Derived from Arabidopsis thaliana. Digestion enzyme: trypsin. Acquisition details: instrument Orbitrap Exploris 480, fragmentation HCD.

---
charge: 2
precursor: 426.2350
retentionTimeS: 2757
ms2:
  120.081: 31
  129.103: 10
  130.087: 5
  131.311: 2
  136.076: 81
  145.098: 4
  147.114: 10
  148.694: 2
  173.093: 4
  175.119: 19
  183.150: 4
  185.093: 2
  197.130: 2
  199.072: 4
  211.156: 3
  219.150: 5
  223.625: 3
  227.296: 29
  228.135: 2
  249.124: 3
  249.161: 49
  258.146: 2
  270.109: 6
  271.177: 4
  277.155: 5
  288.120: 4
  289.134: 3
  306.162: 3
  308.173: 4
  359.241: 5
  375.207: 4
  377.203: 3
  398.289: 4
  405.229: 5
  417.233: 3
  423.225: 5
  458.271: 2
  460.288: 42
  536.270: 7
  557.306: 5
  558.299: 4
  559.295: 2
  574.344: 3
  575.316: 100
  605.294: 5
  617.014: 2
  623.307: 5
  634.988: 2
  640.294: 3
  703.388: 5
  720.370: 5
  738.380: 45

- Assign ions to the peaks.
  175.119 = y1 +R, 359.241 = y3 +AI, 460.288 = y4 +T, 575.316 = y5 +D, 738.380 = y6 +Y, 277.155 = b2 +LY, 271.177 = y2-NH3, 557.306 = y5-H2O, 720.370 = y6-H2O, 249.161 = a2, 417.233 = precursor-H2O^2, 145.098 = internal-TA-CO, 173.093 = internal-TA, 270.109 = internal-DTA-H2O, 288.120 = internal-DTA, 136.076 = Y immonium

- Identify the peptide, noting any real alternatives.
  LYDTAIR - secure

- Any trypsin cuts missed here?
  None were missed.

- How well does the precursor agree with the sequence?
  With a calculated m/z of 426.2347, the error comes to +0.7 ppm.